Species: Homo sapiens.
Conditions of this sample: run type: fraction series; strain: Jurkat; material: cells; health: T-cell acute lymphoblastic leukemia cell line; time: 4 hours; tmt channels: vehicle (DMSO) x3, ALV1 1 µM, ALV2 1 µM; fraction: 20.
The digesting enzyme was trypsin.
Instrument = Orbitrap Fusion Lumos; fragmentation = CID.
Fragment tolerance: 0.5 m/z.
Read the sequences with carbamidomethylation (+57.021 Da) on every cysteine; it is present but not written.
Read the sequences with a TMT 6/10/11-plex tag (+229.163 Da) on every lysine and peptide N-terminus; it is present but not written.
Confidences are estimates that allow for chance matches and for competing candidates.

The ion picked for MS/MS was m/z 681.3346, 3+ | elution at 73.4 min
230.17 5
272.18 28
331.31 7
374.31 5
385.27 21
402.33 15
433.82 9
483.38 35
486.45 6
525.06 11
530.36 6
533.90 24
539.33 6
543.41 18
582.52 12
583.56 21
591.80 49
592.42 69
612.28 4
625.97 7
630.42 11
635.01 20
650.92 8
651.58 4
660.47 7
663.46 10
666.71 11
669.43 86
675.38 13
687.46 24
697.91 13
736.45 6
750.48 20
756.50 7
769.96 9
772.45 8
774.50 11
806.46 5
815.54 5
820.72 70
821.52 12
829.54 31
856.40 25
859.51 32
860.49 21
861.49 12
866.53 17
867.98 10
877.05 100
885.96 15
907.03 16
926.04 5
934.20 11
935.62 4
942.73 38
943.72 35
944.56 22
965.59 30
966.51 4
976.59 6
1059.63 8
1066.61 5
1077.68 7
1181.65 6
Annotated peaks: 272.18: y2 +PR | 385.27: y3 +L | 486.45: y4 +T | 543.41: y5 +G | 630.42: y6 +S | 687.46: y7 +G | 774.50: y8 +S | 976.59: y10 +DS | 1077.68: y11 +T | 539.33: y11++ | 866.53: b6 | 433.82: b6++ | 965.59: b7 +V | 483.38: b7++ | 1066.61: b8 +T | 533.90: b8++ | 1181.65: b9 +D | 635.01: b10++ +S | 750.48: b13++ +SGS | 829.54: b15++ +GT | 885.96: b16++ +L | 756.50: y8-H2O | 1059.63: y11-H2O | 530.36: y11-H2O++ | 582.52: b9-H2O++ | 625.97: b10-H2O++ | 697.91: b12-H2O++ | 769.96: b14-H2O++ | 820.72: b15-H2O++ | 877.05: b16-H2O++ | 669.43: b11-H2O++ or y7-H2O | 675.38: prec-H2O+++ | 966.51: b7 M+1
Best candidate: SFSEDAVTDSSGSGTLPR (prob. 0.99)
Mods: only the fixed ones
Mass error: +0.8 ppm
Backbone bonds with an ion: 11 of 17